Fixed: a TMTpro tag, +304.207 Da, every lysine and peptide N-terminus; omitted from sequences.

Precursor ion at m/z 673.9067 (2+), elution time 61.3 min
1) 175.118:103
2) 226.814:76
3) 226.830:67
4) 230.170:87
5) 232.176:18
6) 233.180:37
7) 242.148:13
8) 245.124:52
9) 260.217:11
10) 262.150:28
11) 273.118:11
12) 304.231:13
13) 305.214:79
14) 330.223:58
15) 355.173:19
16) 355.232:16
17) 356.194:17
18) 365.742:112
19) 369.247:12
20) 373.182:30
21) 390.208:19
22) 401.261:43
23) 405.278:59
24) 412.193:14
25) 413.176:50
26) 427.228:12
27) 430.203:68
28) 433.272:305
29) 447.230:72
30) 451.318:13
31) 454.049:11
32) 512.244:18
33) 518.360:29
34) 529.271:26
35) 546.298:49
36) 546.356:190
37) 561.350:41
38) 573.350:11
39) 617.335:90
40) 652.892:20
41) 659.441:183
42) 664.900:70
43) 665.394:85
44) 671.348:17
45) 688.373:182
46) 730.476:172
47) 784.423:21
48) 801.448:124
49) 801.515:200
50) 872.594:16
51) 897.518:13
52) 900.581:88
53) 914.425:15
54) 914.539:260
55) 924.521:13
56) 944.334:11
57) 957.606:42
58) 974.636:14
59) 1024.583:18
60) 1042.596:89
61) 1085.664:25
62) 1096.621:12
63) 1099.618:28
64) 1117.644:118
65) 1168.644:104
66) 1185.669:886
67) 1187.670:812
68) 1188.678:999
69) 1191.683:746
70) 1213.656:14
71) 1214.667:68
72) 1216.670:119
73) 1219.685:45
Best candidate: QLLAAVGQSR (prob. 99%)
Modifications: only the fixed ones | Formula: C52[13C]7H104N16[15N]2O17 | Theoretical neutral mass: 1345.8002 Da | Mass error: -1.0 ppm | Explained intensity: 36% | Backbone bonds with an ion: 9 of 9 | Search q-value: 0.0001 | Precursor neutral mass: 1345.799 Da | Stretches of unproven order: none
Assignments:
| m/z | ion |
|---|---|
| 433.272 | b1 |
| 914.539 | y9 |
| 801.515 | b5 |
| 546.356 | b2 |
| 659.441 | b3 |
| 688.373 | y7 |
| 730.476 | b4 |
| 801.448 | y8 |
| 175.118 | y1 |
| 617.335 | y6 |
| 900.581 | b6 |
| 665.394 | precursor-NH3²⁺ |
| 305.214 | intact tag |
| 447.230 | y4 |
| 664.900 | precursor-H2O²⁺ |
| 430.203 | y4-NH3 |
| 405.278 | a1 |
| 245.124 | y2-NH3 |
| 546.298 | y5 |
| 957.606 | b7 |
| 373.182 | y3-NH3 |
| 518.360 | a2 |
| 262.150 | y2 |
| 529.271 | y5-NH3 |
| 1085.664 | b8 |
| 784.423 | y8-NH3 |
| 390.208 | y3 |
| 671.348 | y7-NH3 |
| 356.194 | internal AVGQ |
| 355.232 | internal LAAV |
| 897.518 | y9-NH3 |
| 242.148 | internal AAV |
| 369.247 | internal LLAA |
| 273.118 | internal GQS |

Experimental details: For digestion, trypsin was used. Which instrument? Orbitrap Fusion Lumos.